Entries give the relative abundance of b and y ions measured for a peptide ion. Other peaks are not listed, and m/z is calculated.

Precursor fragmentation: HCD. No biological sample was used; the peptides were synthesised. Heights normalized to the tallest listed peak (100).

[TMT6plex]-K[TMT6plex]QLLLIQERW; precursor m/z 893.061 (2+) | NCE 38
[
    205.10=8.6 = y1
    361.20=40.0 = y2
    490.24=8.6 = y3
    527.87=100.0 = b5^2+
    584.42=45.7 = b6^2+
    587.43=45.7 = b1
    618.30=14.3 = y4
    648.44=25.7 = b7^2+
    712.97=17.1 = b8^2+
    715.49=25.7 = b2
    731.38=11.4 = y5
    791.02=20.0 = b9^2+
    828.57=31.4 = b3
    844.47=14.3 = y6
    941.65=37.1 = b4
    957.55=11.4 = y7
    1054.74=42.8 = b5
    1070.64=11.4 = y8
    1167.82=20.0 = b6
    1198.69=22.9 = y9
    1295.88=5.7 = b7
    1424.92=11.4 = b8
]

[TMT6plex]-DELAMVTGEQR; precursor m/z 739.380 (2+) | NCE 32
[
    175.12=49.0 = y1
    303.18=100.0 = y2
    345.20=62.0 = b1
    432.22=5.0 = y3
    474.24=58.0 = b2
    489.24=10.0 = y4
    587.32=35.0 = b3
    590.29=19.0 = y5
    658.36=53.0 = b4
    689.36=15.0 = y6
    789.40=72.0 = b5
    820.40=19.0 = y7
    888.47=42.0 = b6
    891.44=34.0 = y8
    989.52=17.0 = b7
    1004.52=27.0 = y9
    1046.54=8.0 = b8
    1133.56=24.0 = y10
    1175.58=22.0 = b9
    1303.64=7.0 = b10
]

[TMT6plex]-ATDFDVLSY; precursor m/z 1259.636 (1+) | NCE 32
[
    301.21=7.0 = b1
    402.26=5.0 = b2
    517.28=35.0 = b3
    664.35=7.0 = b4
    779.38=100.0 = b5
    878.45=38.0 = b6
    991.53=23.0 = b7
    1078.56=8.0 = b8
]

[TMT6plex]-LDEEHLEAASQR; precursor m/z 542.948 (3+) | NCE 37
[
    175.12=14.0 = y1
    303.18=2.0 = y2
    343.25=5.0 = b1
    390.21=6.0 = y3
    427.22=58.0 = b5^2+
    456.24=7.0 = y8^2+
    458.28=24.0 = b2
    461.25=14.0 = y4
    483.76=7.0 = b6^2+
    520.76=1.0 = y9^2+
    532.28=41.0 = y5
    548.28=11.0 = b7^2+
    583.80=7.0 = b8^2+
    587.32=28.0 = b3
    619.32=2.0 = b9^2+
    642.79=1.0 = y11^2+
    661.33=71.0 = y6
    716.37=100.0 = b4
    774.41=45.0 = y7
    853.43=12.0 = b5
    911.47=4.0 = y8
]

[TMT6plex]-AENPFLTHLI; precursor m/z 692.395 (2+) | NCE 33
[
    245.19=7.0 = y2
    301.21=29.0 = b1
    382.24=35.0 = y3
    430.25=11.0 = b2
    483.29=17.0 = y4
    544.29=48.0 = b3
    570.31=97.0 = b8^2+
    596.38=4.0 = y5
    626.85=51.0 = b9^2+
    641.35=5.0 = b4
    788.41=41.0 = b5
    840.50=3.0 = y7
    901.50=59.0 = b6
    1002.55=100.0 = b7
    1139.60=3.0 = b8
]

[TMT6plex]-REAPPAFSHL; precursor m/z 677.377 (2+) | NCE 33
[
    269.16=70.0 = y2
    356.19=40.0 = y3
    386.27=7.0 = b1
    426.25=8.0 = b6^2+
    499.78=25.0 = b7^2+
    503.26=12.0 = y4
    515.31=10.0 = b2
    543.30=59.0 = b8^2+
    586.35=24.0 = b3
    611.83=100.0 = b9^2+
    671.35=9.0 = y6
    768.40=23.0 = y7
    851.49=14.0 = b6
    998.56=34.0 = b7
    1085.59=72.0 = b8
]

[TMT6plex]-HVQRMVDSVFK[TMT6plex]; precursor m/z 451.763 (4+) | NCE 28
[
    262.18=20.0 = y2^2+
    365.87=10.0 = b7^3+
    367.23=3.0 = b1
    375.73=1.0 = b4^2+
    376.28=63.0 = y1
    394.88=15.0 = b8^3+
    441.25=1.0 = b5^2+
    490.79=3.0 = b6^2+
    523.34=80.0 = y2
    548.30=40.0 = b7^2+
    591.82=100.0 = b8^2+
    641.35=27.0 = b9^2+
]

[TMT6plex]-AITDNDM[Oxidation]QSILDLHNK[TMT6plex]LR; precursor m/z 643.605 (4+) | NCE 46
[
    175.12=37.0 = y1
    288.20=8.0 = y2
    301.21=100.0 = b1
    380.26=4.0 = y4^2+
    414.29=94.0 = b2
    448.79=22.0 = y5^2+
    505.33=72.0 = y6^2+
    515.34=43.0 = b3
    562.84=19.0 = y7^2+
    619.38=31.0 = y8^2+
    630.37=81.0 = b4
    645.46=3.0 = y3
    675.92=9.0 = y9^2+
    719.44=13.0 = y10^2+
    744.41=20.0 = b5
    759.50=12.0 = y4
    783.47=2.0 = y11^2+
    859.44=40.0 = b6
    896.56=9.0 = y5
    1009.65=6.0 = y6
    1124.67=5.0 = y7
    1237.76=3.0 = y8
]

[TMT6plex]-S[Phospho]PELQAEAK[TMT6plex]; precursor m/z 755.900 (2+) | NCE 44
[
    376.28=95.0 = y1
    397.17=66.0 = b1
    447.31=100.0 = y2
    576.36=44.0 = y3
    623.26=12.0 = b3
    647.39=63.0 = y4
    736.35=3.0 = b4
    775.45=28.0 = y5
    864.41=3.0 = b5
    888.54=21.0 = y6
    1017.58=6.0 = y7
    1114.63=19.0 = y8
]

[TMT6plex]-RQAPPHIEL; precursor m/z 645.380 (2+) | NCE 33
[
    261.14=2.0 = y2
    341.71=6.0 = b4^2+
    386.27=2.0 = b1
    390.24=16.0 = b5^2+
    458.77=100.0 = b6^2+
    511.29=3.0 = y4
    514.33=3.0 = b2
    515.31=45.0 = b7^2+
    579.83=50.0 = b8^2+
    585.37=13.0 = b3
    608.34=2.0 = y5
    682.42=3.0 = b4
    705.39=13.0 = y6
    779.47=2.0 = b5
    916.53=9.0 = b6
]